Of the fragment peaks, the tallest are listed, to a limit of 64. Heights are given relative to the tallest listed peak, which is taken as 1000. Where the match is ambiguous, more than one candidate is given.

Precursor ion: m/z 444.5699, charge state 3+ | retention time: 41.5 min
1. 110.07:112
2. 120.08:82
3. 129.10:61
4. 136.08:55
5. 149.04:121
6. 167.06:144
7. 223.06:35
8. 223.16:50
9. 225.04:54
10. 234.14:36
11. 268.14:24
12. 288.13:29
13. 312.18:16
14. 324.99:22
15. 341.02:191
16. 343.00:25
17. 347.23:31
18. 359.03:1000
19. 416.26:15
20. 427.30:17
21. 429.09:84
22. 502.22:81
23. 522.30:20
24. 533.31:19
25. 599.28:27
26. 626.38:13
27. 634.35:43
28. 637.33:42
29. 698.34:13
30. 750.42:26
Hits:
  ERSEPVTWLSK (prob. 90%)
Formula: C59H94N16O19; Theoretical neutral mass: 1330.6881 Da; Intensity explained: 13%; Bond coverage: 6 of 10; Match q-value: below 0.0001; From protein: Transcription termination factor 2 (Ttf2, Q5NC05); Position in protein: 599-609; Taxon: Mus musculus; Order taken from the database: E1-E4, S10-K11
Ion assignments: 129.10 -> y1-H2O, 234.14 -> y2, 347.23 -> y3, 502.22 -> b4, 533.31 -> y4, 599.28 -> b5, 634.35 -> y5, 698.34 -> b6

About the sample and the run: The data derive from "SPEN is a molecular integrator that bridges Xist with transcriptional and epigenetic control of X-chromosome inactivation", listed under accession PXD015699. Origin (species): Mus musculus. Enzyme: trypsin. MS instrument: Q Exactive HF-X | fragmentation: HCD.